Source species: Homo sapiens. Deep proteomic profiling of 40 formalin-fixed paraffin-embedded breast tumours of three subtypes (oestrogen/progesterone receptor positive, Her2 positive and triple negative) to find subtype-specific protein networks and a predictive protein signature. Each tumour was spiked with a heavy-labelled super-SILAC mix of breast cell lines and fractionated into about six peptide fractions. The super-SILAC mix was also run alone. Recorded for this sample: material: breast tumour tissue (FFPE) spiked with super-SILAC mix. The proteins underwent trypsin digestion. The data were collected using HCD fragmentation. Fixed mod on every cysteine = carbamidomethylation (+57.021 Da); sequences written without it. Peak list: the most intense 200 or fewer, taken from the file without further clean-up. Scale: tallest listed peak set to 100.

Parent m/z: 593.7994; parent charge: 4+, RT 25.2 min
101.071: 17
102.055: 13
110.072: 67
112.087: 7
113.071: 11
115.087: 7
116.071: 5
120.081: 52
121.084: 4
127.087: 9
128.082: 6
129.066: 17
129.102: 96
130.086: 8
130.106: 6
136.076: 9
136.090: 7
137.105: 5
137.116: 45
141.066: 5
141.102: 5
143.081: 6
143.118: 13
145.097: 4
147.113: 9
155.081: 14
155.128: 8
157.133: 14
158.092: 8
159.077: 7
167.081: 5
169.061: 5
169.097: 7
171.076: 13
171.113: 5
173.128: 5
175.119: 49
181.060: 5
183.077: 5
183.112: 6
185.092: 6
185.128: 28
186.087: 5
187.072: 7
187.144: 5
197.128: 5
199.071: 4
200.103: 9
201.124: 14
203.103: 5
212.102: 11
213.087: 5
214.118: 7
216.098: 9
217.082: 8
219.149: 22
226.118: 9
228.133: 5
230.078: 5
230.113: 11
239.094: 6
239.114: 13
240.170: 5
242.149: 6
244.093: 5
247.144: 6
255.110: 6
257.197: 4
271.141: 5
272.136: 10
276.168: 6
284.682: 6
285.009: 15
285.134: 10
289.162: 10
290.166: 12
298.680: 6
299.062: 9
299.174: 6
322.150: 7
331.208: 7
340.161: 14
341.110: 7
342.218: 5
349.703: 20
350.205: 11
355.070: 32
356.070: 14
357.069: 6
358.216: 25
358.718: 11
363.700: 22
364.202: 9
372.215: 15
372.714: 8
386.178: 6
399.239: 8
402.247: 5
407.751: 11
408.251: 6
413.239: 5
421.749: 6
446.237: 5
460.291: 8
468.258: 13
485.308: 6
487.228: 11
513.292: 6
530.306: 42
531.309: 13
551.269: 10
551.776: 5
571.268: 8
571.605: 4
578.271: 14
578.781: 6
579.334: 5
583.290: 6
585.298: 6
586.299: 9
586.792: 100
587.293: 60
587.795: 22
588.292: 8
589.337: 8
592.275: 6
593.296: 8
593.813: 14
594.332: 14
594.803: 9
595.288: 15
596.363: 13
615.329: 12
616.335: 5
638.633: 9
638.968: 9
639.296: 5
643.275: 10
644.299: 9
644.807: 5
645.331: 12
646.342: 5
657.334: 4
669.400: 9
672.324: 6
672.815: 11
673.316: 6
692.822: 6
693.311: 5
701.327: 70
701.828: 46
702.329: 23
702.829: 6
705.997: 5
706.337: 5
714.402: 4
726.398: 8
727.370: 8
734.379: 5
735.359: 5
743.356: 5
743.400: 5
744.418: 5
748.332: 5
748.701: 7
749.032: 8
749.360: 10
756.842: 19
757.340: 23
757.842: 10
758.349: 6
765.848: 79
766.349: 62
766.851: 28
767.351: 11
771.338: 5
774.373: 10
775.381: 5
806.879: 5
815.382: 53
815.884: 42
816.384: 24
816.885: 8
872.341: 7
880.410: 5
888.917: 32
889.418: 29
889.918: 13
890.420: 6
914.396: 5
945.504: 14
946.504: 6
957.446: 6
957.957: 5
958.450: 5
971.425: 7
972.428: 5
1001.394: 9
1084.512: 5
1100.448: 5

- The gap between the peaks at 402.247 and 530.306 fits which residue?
  The two peaks differ by 128.059; this matches glutamine (Q), residue mass 128.059.

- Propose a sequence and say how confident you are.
  KKTTHFVEGGDAGNREDQINR
Assignment confidence: 99%
Alternative assignments: n/a

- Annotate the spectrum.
  Imm-Q (101.071), Imm-E (102.055), Imm-H (110.072), Imm-R-NH3 (112.087), Imm-F (120.081), Imm-F isotope (121.084), int AG (129.066), b2++ (129.102), y1-NH3 (158.092), int EG-CO (159.077), int EG-H2O (169.061), b3-NH3++ (171.113), y1 (175.119), int TT-H2O (185.092), int EG (187.072), int TT (203.103), int DQ-CO (216.098), int FV-CO (219.149), int IN (228.133), int GGD (230.078), int TH (239.114), b2-NH3 (240.170), int QI (242.149), int DQ (244.093), int FV (247.144), b2 (257.197), y2-NH3 (272.136), int HF (285.134), y2 (289.162), b5-NH3++ (290.166), b5++ (298.680), int TTH-H2O (322.150), int TTH (340.161), b6-NH3++ (363.700), b6-NH3++ isotope (364.202), b6++ (372.215), b6++ isotope (372.714), y3 (402.247), b7-NH3++ (413.239), b7++ (421.749), int KTTH (468.258), int TTHF (487.228), y4 (530.306), y4 isotope (531.309), y9++ (551.269), y9++ isotope (551.776), y10++ (586.792), y10++ isotope (587.293), y10++ 2nd isotope (587.795), y10++ 3rd isotope (588.292), y17+++ (638.633), y17+++ isotope (638.968), y5 (645.331), y12++ (672.815), y12++ isotope (673.316), y13++ (701.327), y13++ isotope (701.828), y13++ 2nd isotope (702.329), y13++ 3rd isotope (702.829), y19+++ (705.997), y19+++ isotope (706.337), b6-NH3 (726.398), y20+++ (748.701), y20+++ isotope (749.032), y20+++ 2nd isotope (749.360), y14-H2O++ (756.842), y14-H2O++ isotope (757.340), y14-H2O++ 2nd isotope (757.842), y14-H2O++ 3rd isotope (758.349), y14++ (765.848), y14++ isotope (766.349), y14++ 2nd isotope (766.851), y14++ 3rd isotope (767.351), y6 (774.373), y6 isotope (775.381), y15++ (815.382), y15++ isotope (815.884), y15++ 2nd isotope (816.384), y15++ 3rd isotope (816.885), y16-NH3++ (880.410), y16++ (888.917), y16++ isotope (889.418), y16++ 2nd isotope (889.918), y16++ 3rd isotope (890.420), y17++ (957.446), y9-NH3 (1084.512)

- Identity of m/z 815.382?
  The ion at m/z 815.382 is y15++, corresponding to the last 15 residues (VEGGDAGNREDQINR), charge 2+.